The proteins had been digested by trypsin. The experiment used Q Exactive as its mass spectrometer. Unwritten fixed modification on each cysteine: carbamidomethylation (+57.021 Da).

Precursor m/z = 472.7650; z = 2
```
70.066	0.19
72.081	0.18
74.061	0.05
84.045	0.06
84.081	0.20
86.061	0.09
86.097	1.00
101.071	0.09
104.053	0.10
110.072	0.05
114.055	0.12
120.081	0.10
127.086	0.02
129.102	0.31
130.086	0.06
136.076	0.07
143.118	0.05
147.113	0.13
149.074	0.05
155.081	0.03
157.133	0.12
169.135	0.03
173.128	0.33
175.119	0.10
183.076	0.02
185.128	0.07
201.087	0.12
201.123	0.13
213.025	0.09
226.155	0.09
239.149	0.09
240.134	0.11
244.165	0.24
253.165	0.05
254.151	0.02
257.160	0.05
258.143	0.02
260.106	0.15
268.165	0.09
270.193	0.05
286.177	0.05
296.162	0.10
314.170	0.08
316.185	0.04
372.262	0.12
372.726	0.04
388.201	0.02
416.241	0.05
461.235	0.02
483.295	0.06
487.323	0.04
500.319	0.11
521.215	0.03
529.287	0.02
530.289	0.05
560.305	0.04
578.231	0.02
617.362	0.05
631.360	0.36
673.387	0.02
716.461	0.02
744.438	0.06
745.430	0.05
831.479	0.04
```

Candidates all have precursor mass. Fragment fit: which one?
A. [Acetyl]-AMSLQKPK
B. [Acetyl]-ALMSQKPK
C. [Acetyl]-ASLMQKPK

C. b and y ions matched to peaks: 7 for A, 7 for B and 13 for C.

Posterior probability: 99%
Fragment ions: 70.066 Imm-P | 84.045 Imm-Q-NH3 | 84.081 Imm-K-NH3 | 86.061 a1 | 86.097 Imm-L/I | 101.071 Imm-Q | 104.053 Imm-M | 114.055 b1 | 129.102 y1-H2O | 130.086 y1-NH3 | 147.113 y1 | 173.128 int(SL-CO) | 183.076 b2-H2O | 201.087 b2 | 201.123 int(SL) | 226.155 y2-H2O | 244.165 y2 | 257.160 int(QK) | 260.106 int(MQ) | 286.177 a3 | 296.162 b3-H2O | 314.170 b3 | 316.185 y5++ | 372.262 y3 | 372.726 y6++ | 388.201 int(MQK) | 416.241 y7++ | 483.295 y4-NH3 | 500.319 y4 | 631.360 y5 | 744.438 y6 | 831.479 y7